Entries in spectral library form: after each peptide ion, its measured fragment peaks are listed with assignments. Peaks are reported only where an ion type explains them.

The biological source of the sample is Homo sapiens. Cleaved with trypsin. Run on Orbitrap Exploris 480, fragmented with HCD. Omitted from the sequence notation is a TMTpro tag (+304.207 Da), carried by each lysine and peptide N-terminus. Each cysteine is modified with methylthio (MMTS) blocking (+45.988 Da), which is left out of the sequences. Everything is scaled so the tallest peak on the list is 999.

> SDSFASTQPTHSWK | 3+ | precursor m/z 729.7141
110.071 999 imm H
120.081 604 imm F
305.214 741 intact tag
451.321 712 y1
594.306 374 b3
637.400 250 y2
724.431 442 y3
741.376 237 b4
812.414 351 b5
861.490 219 y4
1128.555 242 b8
Posterior probability: 0.99

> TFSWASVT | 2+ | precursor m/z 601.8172
120.081 740 imm F
159.092 999 imm W
201.124 143 y2-H2O
219.134 94 y2
305.215 287 intact tag
406.262 158 b1
553.332 372 b2
612.369 170 a3
622.353 240 b3-H2O
640.362 972 b3
798.449 126 a4
826.445 264 b4
897.478 106 b5
966.500 205 b6-H2O
Posterior probability: 0.99

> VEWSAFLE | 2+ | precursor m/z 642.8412
120.081 999 imm F
148.061 80 y1
159.092 107 imm W
261.145 114 y2
305.215 114 intact tag
376.289 89 a1
404.283 113 b1
505.329 45 a2
533.325 271 b2
719.406 78 b3
788.431 205 b4-H2O
806.440 165 b4
859.466 58 b5-H2O
877.476 188 b5
Posterior probability: 0.99

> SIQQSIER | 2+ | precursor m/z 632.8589
112.087 123 imm R-NH3
158.092 88 y1-NH3
175.119 999 y1
287.135 118 y2-NH3
304.162 96 y2
305.214 303 intact tag
364.251 63 a1
392.246 295 b1
417.246 78 y3
504.277 126 y4
505.330 267 b2
605.395 119 a3
615.308 77 y5-NH3
760.393 67 y6
761.450 103 b4
830.470 77 b5-H2O
848.479 119 b5
873.481 95 y7
Posterior probability: 0.99